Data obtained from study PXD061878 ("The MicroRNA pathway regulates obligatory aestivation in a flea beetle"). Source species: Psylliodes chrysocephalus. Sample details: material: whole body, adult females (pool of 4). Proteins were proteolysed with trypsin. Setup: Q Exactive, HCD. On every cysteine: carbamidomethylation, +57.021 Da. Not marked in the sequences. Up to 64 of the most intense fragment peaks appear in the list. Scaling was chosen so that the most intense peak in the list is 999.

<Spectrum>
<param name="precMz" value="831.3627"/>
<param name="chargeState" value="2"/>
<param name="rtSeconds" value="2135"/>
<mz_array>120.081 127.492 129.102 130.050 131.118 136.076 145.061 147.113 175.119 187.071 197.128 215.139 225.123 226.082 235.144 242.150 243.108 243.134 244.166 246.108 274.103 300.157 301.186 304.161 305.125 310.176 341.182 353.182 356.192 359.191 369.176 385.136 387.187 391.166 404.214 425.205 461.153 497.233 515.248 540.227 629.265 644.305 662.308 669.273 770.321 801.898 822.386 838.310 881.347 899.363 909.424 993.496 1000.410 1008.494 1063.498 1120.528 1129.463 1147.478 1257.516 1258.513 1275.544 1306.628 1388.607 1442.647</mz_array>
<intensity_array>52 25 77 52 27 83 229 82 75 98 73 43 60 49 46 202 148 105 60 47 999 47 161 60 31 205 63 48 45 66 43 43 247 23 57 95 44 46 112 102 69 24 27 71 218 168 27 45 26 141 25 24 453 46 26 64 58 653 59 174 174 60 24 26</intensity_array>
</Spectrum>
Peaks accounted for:
imm(F) 120.08
y1-H2O 129.10
imm(Y) 136.08
b2 145.06
y1 147.11
internal GE 187.07
internal EL-CO 215.14
internal EL-H2O 225.12
internal LQ 242.15
internal EL 243.13
a3 246.11
b3 274.10
internal GEL 300.16
y2 310.18
a4 359.19
b4-H2O 369.18
b4 387.19
y3 425.21
internal TEDD 461.15
b5-H2O 497.23
b5 515.25
y4 540.23
y10-H2O²⁺ 629.27
b6-H2O 644.31
b6 662.31
y5 669.27
y6 770.32
y7-H2O 881.35
y7 899.36
y8 1000.41
y9-H2O 1129.46
y9 1147.48
y10-H2O 1257.52
y10-NH3 1258.51
y10 1275.54
y11 1388.61
Peptide: SGELQFTETEDDYK
Probability: 99%
Other candidates: none close
Mods: none
Calculated monoisotopic mass: 1660.7104 Da
Explained intensity: 77%
Bond coverage: 12 of 13
Protein: Uncharacterized protein (PSYICH_LOCUS10994, A0A9P0D3R4)
Residues whose order the peaks leave open: S1-G2